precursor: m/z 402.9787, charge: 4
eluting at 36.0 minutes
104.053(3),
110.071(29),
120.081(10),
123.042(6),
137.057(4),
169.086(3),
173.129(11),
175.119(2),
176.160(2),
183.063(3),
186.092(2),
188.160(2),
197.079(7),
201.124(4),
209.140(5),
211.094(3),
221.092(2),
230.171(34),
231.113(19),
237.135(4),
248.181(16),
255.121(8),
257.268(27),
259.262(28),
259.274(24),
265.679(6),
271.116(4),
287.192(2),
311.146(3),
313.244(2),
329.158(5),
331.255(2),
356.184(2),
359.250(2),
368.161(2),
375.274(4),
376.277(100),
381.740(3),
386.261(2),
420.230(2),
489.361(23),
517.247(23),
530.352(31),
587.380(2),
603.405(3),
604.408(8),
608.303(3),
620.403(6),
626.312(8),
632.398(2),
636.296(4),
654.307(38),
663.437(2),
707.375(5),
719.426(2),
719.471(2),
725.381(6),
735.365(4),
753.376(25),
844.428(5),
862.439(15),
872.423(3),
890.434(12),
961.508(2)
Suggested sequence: (tmt)-GDN(deam)HVHVMIK(tmt)
Match probability: 98%
Formula: C65[13C]8H119N17[15N]2O19S
Precursor mass error: -0.2 ppm
Bond coverage: 8 of 9
Protein: UPF0111 protein YkaA (ykaA, O34454)
Species: Bacillus subtilis
Precursor neutral mass: 1607.886 Da
Order taken from the database: D2-N3
Fragment matches: {"376.28": "y1+", "489.36": "y2+", "620.40": "y3+", "719.47": "y4+", "287.19": "b1+", "517.25": "b3+", "654.31": "b4+", "753.38": "b5+", "890.43": "b6+", "359.25": "y1-NH3+", "636.30": "b4-H2O+", "735.37": "b5-H2O+", "872.42": "b6-H2O+", "626.31": "a4+", "725.38": "a5+", "862.44": "a6+", "209.14": "int(HV-CO)", "237.14": "int(HV)", "104.05": "imm M", "110.07": "imm H", "230.17": "cleaved tag"}

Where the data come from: Organism: Bacillus subtilis PY79. Experimental condition: strain: PY79; material: mature spores; extract: high pH reversed-phase peptide fraction; fraction: 3. Digestion of the proteins employed trypsin. Acquisition was done on Orbitrap Fusion.